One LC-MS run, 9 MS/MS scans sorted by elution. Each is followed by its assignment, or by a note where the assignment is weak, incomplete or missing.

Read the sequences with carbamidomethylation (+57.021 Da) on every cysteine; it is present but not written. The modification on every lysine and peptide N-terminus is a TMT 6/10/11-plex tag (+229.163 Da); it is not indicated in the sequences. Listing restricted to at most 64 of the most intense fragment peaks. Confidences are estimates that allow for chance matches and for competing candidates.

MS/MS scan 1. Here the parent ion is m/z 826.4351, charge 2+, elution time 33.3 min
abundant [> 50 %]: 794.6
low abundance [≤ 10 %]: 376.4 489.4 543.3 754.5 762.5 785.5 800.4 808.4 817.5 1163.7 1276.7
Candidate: PSEQEM(+15.99)SEIK - 90%
PTMs: oxidation on M6 | Precursor mass error: +1.0 ppm | Matched intensity: 10% | Residues whose order the peaks leave open: P1-E3, Q4-E5, M6-E8
Matched peaks: 376.4 [y1], 489.4 [y2], 543.3 [b3], 800.4 [b5], 817.5 [precursor-18^2], 1163.7 [b8], 1276.7 [b9]

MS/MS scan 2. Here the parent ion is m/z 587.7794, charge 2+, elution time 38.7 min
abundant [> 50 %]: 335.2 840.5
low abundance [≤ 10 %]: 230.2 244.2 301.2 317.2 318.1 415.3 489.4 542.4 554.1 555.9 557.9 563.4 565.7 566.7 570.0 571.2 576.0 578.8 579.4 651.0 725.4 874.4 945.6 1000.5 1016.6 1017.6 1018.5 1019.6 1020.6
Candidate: ANYFDCR - 99%
PTMs: only the fixed ones | Precursor mass error: +0.2 ppm | Matched intensity: 82% | Residues whose order the peaks leave open: A1-N2, Y3-F4
Matched peaks: 318.1 [y2-17], 335.2 [y2], 415.3 [b2], 578.8 [precursor-18^2], 725.4 [b4], 840.5 [b5], 1000.5 [b6]

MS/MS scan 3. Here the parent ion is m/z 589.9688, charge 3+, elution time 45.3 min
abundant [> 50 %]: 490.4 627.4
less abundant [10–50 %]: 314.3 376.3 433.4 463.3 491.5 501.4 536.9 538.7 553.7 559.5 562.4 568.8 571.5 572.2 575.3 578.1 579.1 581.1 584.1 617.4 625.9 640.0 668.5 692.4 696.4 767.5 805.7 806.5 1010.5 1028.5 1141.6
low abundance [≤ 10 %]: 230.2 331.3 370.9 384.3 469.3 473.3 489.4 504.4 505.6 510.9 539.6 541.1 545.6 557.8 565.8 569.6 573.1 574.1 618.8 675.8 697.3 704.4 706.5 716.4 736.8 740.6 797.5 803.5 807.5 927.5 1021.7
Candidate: MGYN(+0.98)ACTLHGGK - 99%
PTMs: deamidation on N4 | Precursor mass error: -0.2 ppm | Matched intensity: 54% | Residues whose order the peaks leave open: Y3-N4
Matched peaks: 314.3 [y4^2], 370.9 [y5^2], 376.3 [y1], 433.4 [y2], 473.3 [y3-17], 490.4 [y3], 491.5 [y3 13C], 501.4 [y7^2], 536.9 [y8^2], 562.4 [b8-18^2], 571.5 [b8^2], 584.1 [precursor-18^3], 627.4 [y4], 640.0 [b9^2], 668.5 [b10^2], 675.8 [y10^2], 696.4 [b4], 697.3 [b4 13C], 704.4 [y11^2], 740.6 [y5], 767.5 [b5], 927.5 [b6], 1010.5 [b7-18], 1028.5 [b7], 1141.6 [b8]

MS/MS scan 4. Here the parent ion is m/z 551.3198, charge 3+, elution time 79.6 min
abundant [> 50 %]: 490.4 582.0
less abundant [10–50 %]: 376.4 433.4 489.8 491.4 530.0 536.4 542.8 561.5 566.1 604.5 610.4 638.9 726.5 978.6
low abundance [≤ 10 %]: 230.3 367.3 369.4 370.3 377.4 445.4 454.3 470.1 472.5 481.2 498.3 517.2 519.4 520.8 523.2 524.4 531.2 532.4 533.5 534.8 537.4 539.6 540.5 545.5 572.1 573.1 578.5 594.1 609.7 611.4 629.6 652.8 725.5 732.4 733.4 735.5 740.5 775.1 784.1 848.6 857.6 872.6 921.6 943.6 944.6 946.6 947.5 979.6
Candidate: QLN(+0.98)GTYAIAGGK - 90%; else Q(+0.98)LNGTYAIAGGK - 5%
PTMs: deamidation on N3 | Precursor mass error: +1.8 ppm | Matched intensity: 56% | Residues whose order the peaks leave open: Q1-A7
Matched peaks for the leading candidate: 376.4 [y1], 377.4 [y1 13C], 433.4 [y2], 489.8 [b7^2], 490.4 [y3], 491.4 [y3 13C], 561.5 [y4], 582.0 [b9^2], 610.4 [b10^2], 638.9 [b11^2 or y11-18^2], 726.5 [b5-18], 978.6 [b7], 979.6 [b7 13C]

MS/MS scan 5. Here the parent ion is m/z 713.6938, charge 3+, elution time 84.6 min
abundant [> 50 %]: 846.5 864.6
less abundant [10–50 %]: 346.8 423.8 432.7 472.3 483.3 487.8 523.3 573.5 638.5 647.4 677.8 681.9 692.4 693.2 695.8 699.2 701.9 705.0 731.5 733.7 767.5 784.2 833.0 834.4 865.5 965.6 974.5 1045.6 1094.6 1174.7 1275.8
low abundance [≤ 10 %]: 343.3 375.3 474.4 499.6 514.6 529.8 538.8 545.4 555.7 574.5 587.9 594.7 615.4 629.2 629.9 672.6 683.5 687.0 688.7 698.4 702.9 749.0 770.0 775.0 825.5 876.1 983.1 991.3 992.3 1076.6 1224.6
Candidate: LSS(+27.99)WDQAETPGHTPSLR - 45%; else LS(+27.99)SWDQAETPGHTPSLR - 45%
Matched peaks for the leading candidate: 343.3 [b1], 375.3 [y3], 423.8 [y8-18^2 or b5^2], 432.7 [y8^2], 472.3 [y4], 474.4 [y9-18^2], 483.3 [y9^2], 538.8 [y10-18^2], 545.4 [b3], 573.5 [y5], 587.9 [b8^2], 638.5 [b9^2], 647.4 [y12^2], 687.0 [b10^2], 705.0 [y13^2], 731.5 [b4], 767.5 [y7], 775.0 [b12-18^2], 784.2 [b12^2], 825.5 [b13-18^2], 834.4 [b13^2], 846.5 [b5], 864.6 [y8], 865.5 [y8 13C], 965.6 [y9], 974.5 [b6], 983.1 [b16^2], 1045.6 [b7], 1076.6 [y10-18], 1094.6 [y10], 1174.7 [b8], 1275.8 [b9]

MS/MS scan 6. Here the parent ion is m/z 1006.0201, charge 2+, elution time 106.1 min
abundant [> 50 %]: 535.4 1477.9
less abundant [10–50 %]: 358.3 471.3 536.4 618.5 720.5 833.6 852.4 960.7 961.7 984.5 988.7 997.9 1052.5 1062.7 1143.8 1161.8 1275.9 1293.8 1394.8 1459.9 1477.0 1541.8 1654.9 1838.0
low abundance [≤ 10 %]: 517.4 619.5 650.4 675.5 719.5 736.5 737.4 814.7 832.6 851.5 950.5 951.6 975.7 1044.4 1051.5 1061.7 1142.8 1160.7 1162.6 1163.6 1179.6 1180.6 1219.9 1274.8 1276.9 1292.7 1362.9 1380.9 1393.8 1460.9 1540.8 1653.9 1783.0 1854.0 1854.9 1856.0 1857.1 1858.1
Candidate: QLFTLQTVNSN(+0.98)GTSDR - 99%
PTMs: deamidation on N11 | Precursor mass error: +1.8 ppm | Matched intensity: 45% | Residues whose order the peaks leave open: G12-R16
Matched peaks: 358.3 [b1], 471.3 [b2], 535.4 [y5], 536.4 [y5 13C], 618.5 [b3], 619.5 [b3 13C], 650.4 [y6], 719.5 [b4], 737.4 [y7], 814.7 [b5-18], 832.6 [b5], 851.5 [y8], 950.5 [y9], 951.6 [y9 13C], 960.7 [b6], 1051.5 [y10], 1061.7 [b7], 1142.8 [b8-18], 1143.8 [b8-17], 1160.7 [b8], 1179.6 [y11], 1274.8 [b9], 1292.7 [y12], 1393.8 [y13], 1459.9 [b11-17], 1460.9 [b11-17 13C], 1477.0 [b11], 1540.8 [y14], 1653.9 [y15]

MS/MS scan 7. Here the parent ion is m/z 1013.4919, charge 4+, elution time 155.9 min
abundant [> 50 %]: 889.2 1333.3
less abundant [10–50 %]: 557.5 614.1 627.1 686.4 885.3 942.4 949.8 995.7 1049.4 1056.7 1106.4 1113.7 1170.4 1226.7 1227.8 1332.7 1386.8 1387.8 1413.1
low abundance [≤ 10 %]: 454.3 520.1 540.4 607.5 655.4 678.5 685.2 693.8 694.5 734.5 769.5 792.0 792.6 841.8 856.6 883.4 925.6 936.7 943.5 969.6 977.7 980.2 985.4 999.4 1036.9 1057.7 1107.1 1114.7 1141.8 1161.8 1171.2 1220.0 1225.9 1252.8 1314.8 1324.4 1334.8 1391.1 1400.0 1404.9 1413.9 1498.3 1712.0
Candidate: YFDNSSLGLCPEVQNAGAESVDSQPGPWHASSGK via the M+1 peak - 50%; else YFDNSSLGLCPEVQNAGAESVDSQ(+0.98)PGPWHASSGK - 35%; else YFDNSSLGLCPEVQN(+0.98)AGAESVDSQPGPWHASSGK - 10%
Matched peaks for the leading candidate: 540.4 [b2], 557.5 [b8^2], 607.5 [y4], 614.1 [b9^2], 627.1 [y10^2], 655.4 [b3], 678.5 [y5], 734.5 [y12^2], 769.5 [b4], 792.0 [y13^2], 885.3 [y15^2], 889.2 [y24^3], 925.6 [b6-18], 942.4 [y25^3], 949.8 [y16^2], 1049.4 [y19^2], 1056.7 [b7], 1057.7 [b7 13C], 1106.4 [y20^2], 1113.7 [b8], 1114.7 [b8 13C], 1141.8 [b19^2], 1170.4 [y21^2], 1225.9 [b21-18^2], 1226.7 [b9], 1227.8 [b9 13C], 1252.8 [y10], 1332.7 [y24^2], 1386.8 [b10], 1387.8 [b10 13C], 1413.1 [y25^2], 1712.0 [b13]

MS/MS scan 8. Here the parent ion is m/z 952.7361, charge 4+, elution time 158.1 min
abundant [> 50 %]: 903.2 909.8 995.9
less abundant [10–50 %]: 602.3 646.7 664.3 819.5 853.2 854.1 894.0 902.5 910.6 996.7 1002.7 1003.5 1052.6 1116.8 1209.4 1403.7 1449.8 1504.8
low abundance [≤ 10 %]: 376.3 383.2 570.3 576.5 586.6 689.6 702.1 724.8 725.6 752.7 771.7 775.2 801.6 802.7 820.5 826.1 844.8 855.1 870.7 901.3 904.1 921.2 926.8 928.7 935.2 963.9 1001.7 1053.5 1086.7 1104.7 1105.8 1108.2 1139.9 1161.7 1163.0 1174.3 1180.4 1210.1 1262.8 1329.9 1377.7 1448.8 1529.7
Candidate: VIQNSTECTDAQQIWPGTWAPHIGNM(+15.99)HLK via the M+1 peak - 90%; else VIQNSTECTDAQQIWPGTWAPHIGN(+0.98)M(+15.99)HLK - 5%
PTMs: oxidation on M26 | Matched intensity: 35% | Residues whose order the peaks leave open: V1-Q3, N4-E7, P16-A20, P21-L28
Matched peaks for the leading candidate: 376.3 [y1], 570.3 [b3], 602.3 [y14^3], 646.7 [y9^2], 664.3 [y15^3], 702.1 [y16^3], 902.5 [y14^2], 909.8 [b14^2], 995.9 [y15^2], 1001.7 [b7], 1002.7 [b15^2], 1161.7 [b8], 1180.4 [y18^2], 1262.8 [b9], 1377.7 [b10], 1403.7 [y22^2], 1448.8 [b11]

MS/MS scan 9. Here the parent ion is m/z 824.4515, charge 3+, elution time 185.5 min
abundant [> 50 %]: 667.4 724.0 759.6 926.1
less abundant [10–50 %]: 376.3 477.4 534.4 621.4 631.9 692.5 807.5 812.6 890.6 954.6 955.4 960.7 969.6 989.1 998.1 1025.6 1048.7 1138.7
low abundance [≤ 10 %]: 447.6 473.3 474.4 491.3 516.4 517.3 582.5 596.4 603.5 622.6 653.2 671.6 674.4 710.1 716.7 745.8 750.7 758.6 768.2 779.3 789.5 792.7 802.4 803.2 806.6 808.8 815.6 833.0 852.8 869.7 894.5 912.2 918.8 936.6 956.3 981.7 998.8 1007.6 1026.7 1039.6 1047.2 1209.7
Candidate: MIPAHDSPLAALAFDASGTK - 99%
PTMs: only the fixed ones | Precursor mass error: +1.3 ppm | Matched intensity: 82% | Residues whose order the peaks leave open: M1-I2, P3-D6, P8-A10
Matched peaks: 376.3 [y1], 474.4 [b2], 477.4 [y2], 491.3 [b7^2], 516.4 [y3-18], 534.4 [y3], 603.5 [y4-18], 621.4 [y4], 622.6 [y4 13C], 631.9 [b10^2 or y11-18^2], 667.4 [b11^2], 692.5 [y5], 724.0 [b12^2], 759.6 [b13^2], 807.5 [y6], 833.0 [b14^2], 890.6 [b15^2], 894.5 [b6], 926.1 [b16^2], 936.6 [y7-18], 954.6 [y7], 955.4 [y7 13C], 960.7 [b17-18^2], 969.6 [b17^2], 981.7 [b7], 989.1 [b18-18^2], 998.1 [b18^2], 1007.6 [y8-18], 1025.6 [y8], 1026.7 [y8 13C], 1039.6 [b19-18^2], 1048.7 [b19^2], 1138.7 [y9], 1209.7 [y10]

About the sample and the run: organism=Homo sapiens. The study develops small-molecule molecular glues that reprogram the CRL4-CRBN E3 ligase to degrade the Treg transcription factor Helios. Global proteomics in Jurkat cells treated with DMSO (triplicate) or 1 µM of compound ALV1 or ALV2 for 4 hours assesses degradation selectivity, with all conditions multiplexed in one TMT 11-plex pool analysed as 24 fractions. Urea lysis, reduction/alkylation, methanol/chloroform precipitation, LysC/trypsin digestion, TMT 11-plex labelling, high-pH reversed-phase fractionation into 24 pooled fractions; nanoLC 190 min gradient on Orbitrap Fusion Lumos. Conditions of this sample: run type: fraction series; strain: Jurkat; material: cells; health: T-cell acute lymphoblastic leukemia cell line; time: 4 hours; tmt channels: vehicle (DMSO) x3, ALV1 1 µM, ALV2 1 µM; fraction: 18. Peptides were generated by digestion with trypsin. MS2 spectra: CID, acquired on Orbitrap Fusion Lumos. Fragments were measured at unit resolution, so match them within 0.5 m/z.